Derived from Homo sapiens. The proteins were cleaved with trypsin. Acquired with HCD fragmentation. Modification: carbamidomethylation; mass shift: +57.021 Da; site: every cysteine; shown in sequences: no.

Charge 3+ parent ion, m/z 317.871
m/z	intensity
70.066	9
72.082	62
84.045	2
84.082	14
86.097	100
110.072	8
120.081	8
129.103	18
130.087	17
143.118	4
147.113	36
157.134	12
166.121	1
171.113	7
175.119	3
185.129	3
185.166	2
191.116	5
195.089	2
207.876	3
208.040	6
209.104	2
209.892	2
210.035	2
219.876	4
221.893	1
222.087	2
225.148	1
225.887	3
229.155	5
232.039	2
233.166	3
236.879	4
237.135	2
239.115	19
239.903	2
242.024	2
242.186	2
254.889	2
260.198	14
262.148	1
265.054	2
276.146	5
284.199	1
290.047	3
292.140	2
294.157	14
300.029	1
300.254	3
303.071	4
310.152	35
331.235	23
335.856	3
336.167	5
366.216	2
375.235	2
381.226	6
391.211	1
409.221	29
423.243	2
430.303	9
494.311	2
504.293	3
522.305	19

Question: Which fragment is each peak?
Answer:
147.113 y(1)
260.198 y(2)
331.235 y(3)
166.121 y(3)(2+)
430.303 y(4)
239.115 b(2)
310.152 b(3)
409.221 b(4)
522.305 b(5)
129.103 y(1)-H2O
130.087 y(1)-NH3
242.186 y(2)-H2O
292.140 b(3)-H2O
391.211 b(4)-H2O
504.293 b(5)-H2O
381.226 a(4)
494.311 a(5)
143.118 int. AV-CO
157.134 int. AL-CO
171.113 int. AV
185.129 int. AL
209.104 int. HA
284.199 int. AVL
72.082 immonium V
84.082 immonium K-NH3
86.097 immonium L/I
110.072 immonium H

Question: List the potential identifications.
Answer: THAVLVALK (confident, 99%)